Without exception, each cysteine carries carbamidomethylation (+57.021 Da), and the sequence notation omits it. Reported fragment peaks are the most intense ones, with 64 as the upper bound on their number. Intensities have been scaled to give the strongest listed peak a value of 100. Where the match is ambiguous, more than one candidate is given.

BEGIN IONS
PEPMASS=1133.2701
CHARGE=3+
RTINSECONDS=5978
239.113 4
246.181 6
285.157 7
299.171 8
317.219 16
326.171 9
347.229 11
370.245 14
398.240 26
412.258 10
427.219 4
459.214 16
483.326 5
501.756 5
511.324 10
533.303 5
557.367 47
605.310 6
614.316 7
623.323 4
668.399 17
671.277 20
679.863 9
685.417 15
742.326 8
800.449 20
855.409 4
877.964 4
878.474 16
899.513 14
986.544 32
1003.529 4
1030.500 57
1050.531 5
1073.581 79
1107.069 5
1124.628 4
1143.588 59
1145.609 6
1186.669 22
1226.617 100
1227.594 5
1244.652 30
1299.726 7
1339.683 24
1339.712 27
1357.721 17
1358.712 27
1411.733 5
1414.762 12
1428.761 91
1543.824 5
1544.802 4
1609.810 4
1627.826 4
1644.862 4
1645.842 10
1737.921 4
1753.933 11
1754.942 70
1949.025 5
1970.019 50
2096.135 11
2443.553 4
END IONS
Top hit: HTAEHLNNLITLAPDLTEDLLSSVDQPLTVK (0.99)
Mods: none
Formula: C149H245N39O51
Precursor mass error: +3.2 ppm
Backbone bonds with an ion: 21 of 30
Observed mass: 3396.788 Da
Marked peaks:
m/z 246.181: y2
m/z 347.229: y3
m/z 557.367: y5
m/z 685.417: y6
m/z 800.449: y7
m/z 899.513: y8
m/z 986.544: y9
m/z 1073.581: y10
m/z 1186.669: y11
m/z 1299.726: y12
m/z 1414.762: y13
m/z 1543.824: y14
m/z 1644.862: y15
m/z 1970.019: y18
m/z 1544.802: y28++
m/z 239.113: b2
m/z 459.214: b8++
m/z 1030.500: b9
m/z 1143.588: b10
m/z 1244.652: b11
m/z 1357.721: b12
m/z 1428.761: b13
m/z 1753.933: b16
m/z 668.399: y6-NH3
m/z 1627.826: y15-NH3
m/z 1226.617: b11-H2O
m/z 1227.594: b11-NH3
m/z 614.316: b11-NH3++
m/z 1339.712: b12-H2O
m/z 1411.733: b13-NH3
m/z 326.171: internal PDL
m/z 427.219: internal PDLT

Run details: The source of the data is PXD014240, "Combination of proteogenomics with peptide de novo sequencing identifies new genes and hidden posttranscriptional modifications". The sample was taken from Sordaria macrospora. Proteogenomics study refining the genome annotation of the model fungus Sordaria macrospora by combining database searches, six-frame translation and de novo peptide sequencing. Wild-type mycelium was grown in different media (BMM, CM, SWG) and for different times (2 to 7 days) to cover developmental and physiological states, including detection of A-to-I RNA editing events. Recorded for this sample: strain: R19027 (wild type); genotype: wild type; genome: PRJNA391581; material: mycelium; time: 7 days; medium: BMM liquid medium; method: trypsin digestion, pH 8. Digestion: trypsin.